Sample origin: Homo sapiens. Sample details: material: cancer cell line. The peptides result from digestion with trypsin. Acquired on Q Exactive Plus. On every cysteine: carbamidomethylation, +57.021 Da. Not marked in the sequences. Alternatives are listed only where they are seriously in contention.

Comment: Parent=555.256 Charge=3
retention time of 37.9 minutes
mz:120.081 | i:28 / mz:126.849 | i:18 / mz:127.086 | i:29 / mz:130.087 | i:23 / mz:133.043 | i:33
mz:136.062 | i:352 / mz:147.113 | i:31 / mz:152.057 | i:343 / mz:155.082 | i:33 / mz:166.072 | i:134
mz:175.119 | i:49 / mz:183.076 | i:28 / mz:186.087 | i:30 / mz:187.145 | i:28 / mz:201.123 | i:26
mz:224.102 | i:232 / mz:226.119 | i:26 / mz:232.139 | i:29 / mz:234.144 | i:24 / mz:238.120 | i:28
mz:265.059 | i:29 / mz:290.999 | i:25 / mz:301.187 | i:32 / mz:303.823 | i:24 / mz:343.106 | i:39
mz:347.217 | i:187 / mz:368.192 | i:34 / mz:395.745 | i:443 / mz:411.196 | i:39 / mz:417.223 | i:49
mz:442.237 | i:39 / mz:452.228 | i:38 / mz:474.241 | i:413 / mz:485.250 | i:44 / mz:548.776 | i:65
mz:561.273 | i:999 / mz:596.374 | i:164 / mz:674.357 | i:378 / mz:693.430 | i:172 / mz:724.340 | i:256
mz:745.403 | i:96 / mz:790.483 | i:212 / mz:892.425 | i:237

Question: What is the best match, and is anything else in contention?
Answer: AGGGGGLGAGS[Phospho]PALSGGQGR
Est. probability: 99%

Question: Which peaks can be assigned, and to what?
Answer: 175.119 = y1 | 186.087 = b3 | 201.123 = internal LS | 232.139 = y2 | 265.059 = internal S[Phospho]P | 417.223 = y4 | 452.228 = b7-18 | 474.241 = y5 | 548.776 = y13-98^2 | 561.273 = y6 | 674.357 = y7 | 724.340 = b11-98 | 892.425 = b13-98

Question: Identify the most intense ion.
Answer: Ion: y6. m/z: 561.273. Corresponds to the last 6 residues (SGGQGR), charge 1+.

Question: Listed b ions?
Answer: b3.

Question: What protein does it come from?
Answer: Ras-related protein Rab-12 (RAB12, Q6IQ22), residues 11 to 30.

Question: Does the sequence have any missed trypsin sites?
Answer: No, none.